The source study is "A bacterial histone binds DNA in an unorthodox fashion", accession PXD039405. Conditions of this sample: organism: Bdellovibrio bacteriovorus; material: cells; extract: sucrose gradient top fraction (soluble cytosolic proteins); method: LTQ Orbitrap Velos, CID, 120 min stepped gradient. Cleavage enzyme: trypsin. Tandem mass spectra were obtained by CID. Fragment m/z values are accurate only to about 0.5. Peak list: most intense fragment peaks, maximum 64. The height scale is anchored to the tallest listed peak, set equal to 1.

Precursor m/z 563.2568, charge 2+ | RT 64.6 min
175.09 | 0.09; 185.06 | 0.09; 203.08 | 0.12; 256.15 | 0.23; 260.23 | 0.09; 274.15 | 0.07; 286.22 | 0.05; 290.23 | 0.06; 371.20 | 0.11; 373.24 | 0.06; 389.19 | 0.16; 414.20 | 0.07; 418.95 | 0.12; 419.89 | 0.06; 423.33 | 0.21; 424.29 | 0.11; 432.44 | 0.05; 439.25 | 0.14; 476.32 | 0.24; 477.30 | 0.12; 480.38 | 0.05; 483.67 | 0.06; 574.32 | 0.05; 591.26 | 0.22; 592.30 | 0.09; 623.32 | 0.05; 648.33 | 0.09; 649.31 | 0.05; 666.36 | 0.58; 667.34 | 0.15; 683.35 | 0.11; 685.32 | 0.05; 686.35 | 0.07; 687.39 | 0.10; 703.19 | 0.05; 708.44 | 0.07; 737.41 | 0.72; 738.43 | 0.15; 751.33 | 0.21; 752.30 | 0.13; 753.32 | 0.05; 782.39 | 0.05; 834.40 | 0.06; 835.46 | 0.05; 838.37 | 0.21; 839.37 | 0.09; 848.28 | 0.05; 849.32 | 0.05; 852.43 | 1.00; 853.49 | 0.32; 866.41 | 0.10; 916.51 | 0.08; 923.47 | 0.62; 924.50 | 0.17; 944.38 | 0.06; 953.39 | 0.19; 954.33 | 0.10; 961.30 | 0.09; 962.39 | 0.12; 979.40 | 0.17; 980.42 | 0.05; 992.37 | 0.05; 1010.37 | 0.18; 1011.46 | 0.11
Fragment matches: 260.23 [y2], 423.33 [y3], 666.36 [y5], 737.41 [y6], 852.43 [y7], 923.47 [y8], 1010.37 [y9], 203.08 [b2], 274.15 [b3], 389.19 [b4], 574.32 [b6], 703.19 [b7], 866.41 [b8], 979.40 [b9], 648.33 [y5-H2O], 834.40 [y7-H2O], 185.06 [b2-H2O], 256.15 [b3-H2O], 371.20 [b4-H2O], 685.32 [b7-H2O], 686.35 [b7-NH3], 848.28 [b8-H2O], 849.32 [b8-NH3], 962.39 [b9-NH3], 175.09 [a2], 838.37 [a8], 667.34 [y5 13C], 738.43 [y6 13C], 853.49 [y7 13C], 924.50 [y8 13C], 980.42 [b9 13C], 1011.46 [y9 13C]
Best match: DSADANEYLK
Match confidence: 99%
Modified residues: none | Formula: C47H72N12O20 | Error: +0.4 ppm | Cleavages seen: 9 of 9 | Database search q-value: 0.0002 | Protein's organism: Bdellovibrio bacteriovorus